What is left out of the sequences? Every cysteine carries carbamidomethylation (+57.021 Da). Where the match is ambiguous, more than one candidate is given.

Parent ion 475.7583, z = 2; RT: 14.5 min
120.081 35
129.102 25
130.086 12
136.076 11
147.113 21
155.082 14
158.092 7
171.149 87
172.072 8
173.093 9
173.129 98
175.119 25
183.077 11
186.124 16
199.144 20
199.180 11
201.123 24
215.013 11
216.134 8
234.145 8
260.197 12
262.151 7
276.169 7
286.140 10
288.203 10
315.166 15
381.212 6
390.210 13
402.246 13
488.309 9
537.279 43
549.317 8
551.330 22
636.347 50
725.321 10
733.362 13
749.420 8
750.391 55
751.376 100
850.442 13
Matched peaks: y1+ +R 175.119, y2+ +S 262.151, y3+ +Q 390.210, y4+ +F 537.279, y5+ +V 636.347, y6+ +N 750.391, b2+ +SL 201.123, b3+ +N 315.166, y1-NH3+ 158.092, y6-NH3+ 733.362, a2+ 173.129, immonium F 120.081
Interpretation: SLNVFQSR (99%)
Mods: none | Molecular formula: C41H67N13O13 | Precursor error: +4.1 ppm | Matched intensity: 43% | Bond coverage: 6 of 7 | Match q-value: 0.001 | Taxon: Brachypodium distachyon | Precursor neutral mass: 949.502 Da | Order not shown by the fragments: S1-L2

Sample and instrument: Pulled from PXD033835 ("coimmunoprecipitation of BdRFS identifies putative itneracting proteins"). The sample derives from Brachypodium distachyon. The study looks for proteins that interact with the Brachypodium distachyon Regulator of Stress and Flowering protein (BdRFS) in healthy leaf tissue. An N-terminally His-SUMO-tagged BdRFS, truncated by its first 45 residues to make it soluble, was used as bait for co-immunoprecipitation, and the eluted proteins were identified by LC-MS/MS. Experimental condition: material: leaf; health: healthy; extract: co-immunoprecipitation eluate, in-gel trypsin digest. Digestion of the proteins employed trypsin. Note that the data were acquired on Q Exactive HF with HCD fragmentation.